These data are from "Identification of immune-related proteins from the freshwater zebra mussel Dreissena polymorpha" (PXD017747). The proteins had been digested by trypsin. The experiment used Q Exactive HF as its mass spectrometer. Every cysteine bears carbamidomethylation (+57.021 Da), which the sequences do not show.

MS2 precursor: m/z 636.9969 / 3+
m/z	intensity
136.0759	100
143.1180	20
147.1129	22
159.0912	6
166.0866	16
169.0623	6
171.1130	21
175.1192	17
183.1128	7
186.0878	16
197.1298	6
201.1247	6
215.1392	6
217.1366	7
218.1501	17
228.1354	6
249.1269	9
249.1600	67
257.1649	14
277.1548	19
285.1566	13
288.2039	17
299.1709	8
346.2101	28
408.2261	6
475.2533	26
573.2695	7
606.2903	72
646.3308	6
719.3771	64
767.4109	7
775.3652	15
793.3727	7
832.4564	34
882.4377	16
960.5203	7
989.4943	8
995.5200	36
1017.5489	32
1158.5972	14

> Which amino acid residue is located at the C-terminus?
Lysine, written K.

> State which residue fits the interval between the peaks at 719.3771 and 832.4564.
The difference is 113.0793, which corresponds to leucine or isoleucine (L/I), residue mass 113.0841.

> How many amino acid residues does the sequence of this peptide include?
The peptide has 19 residues.

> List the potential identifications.
  VAFTGSTEVGQLIMEGAAK (0.99)

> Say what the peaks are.
143.12: a2, 147.11: y1, 171.11: b2, 186.09: internal GQ, 201.12: y2-NH3, 218.15: y2, 285.16: internal VGQ, 299.17: internal GQL, 346.21: y4, 475.25: y5, 606.29: y6, 719.38: y7, 775.37: b8-H2O, 793.37: b8, 832.46: y8, 960.52: y9, 1017.55: y10

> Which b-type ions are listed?
b2 and b8.